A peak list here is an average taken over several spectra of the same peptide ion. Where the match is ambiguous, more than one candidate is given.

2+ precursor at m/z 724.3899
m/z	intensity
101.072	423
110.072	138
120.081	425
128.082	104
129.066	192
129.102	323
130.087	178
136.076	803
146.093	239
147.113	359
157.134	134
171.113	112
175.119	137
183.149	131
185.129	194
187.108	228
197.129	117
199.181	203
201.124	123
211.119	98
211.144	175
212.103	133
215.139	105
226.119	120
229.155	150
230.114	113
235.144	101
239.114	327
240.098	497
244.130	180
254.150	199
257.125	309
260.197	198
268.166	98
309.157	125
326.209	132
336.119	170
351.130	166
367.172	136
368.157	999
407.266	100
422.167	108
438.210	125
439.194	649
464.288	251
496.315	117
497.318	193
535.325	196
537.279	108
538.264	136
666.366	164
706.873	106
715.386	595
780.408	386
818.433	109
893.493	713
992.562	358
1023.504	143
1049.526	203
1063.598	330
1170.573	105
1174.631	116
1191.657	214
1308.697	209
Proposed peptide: QQQAVLNMAGFIK
Match confidence: very high, 99%
Calculated monoisotopic mass: 1446.7653 Da
Share of listed intensity explained: 62%
Stretches of unproven order: none
Peak assignments:
101.072	423	a1
110.072	138	unknown
120.081	425	Imm-F
128.082	104	unknown
129.066	192	internal AG
129.102	323	y1-H2O
130.087	178	y1-NH3
136.076	803	unknown
146.093	239	unknown
147.113	359	y1
157.134	134	unknown
171.113	112	internal AV
175.119	137	unknown
183.149	131	unknown
185.129	194	unknown
187.108	228	unknown
197.129	117	unknown
199.181	203	unknown
201.124	123	unknown
211.119	98	unknown
211.144	175	unknown
212.103	133	unknown
215.139	105	unknown
226.119	120	unknown
229.155	150	unknown
230.114	113	unknown
235.144	101	unknown
239.114	327	b2-H2O
240.098	497	b2-NH3
244.130	180	unknown
254.150	199	unknown
257.125	309	b2
260.197	198	y2
268.166	98	unknown
309.157	125	unknown
326.209	132	unknown
336.119	170	unknown
351.130	166	unknown
367.172	136	b3-H2O
368.157	999	b3-NH3
407.266	100	y3
422.167	108	unknown
438.210	125	b4-H2O
439.194	649	b4-NH3
464.288	251	y4
496.315	117	unknown
497.318	193	unknown
535.325	196	y5
537.279	108	b5-H2O
538.264	136	b5-NH3
666.366	164	y6
706.873	106	unknown
715.386	595	precursor-H2O++
780.408	386	y7
818.433	109	unknown
893.493	713	y8
992.562	358	y9
1023.504	143	b10-H2O
1049.526	203	unknown
1063.598	330	y10
1170.573	105	b11-H2O
1174.631	116	y11-NH3
1191.657	214	y11
1308.697	209	unknown

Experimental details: The sample was taken from Escherichia coli. The peptide ions were fragmented by HCD.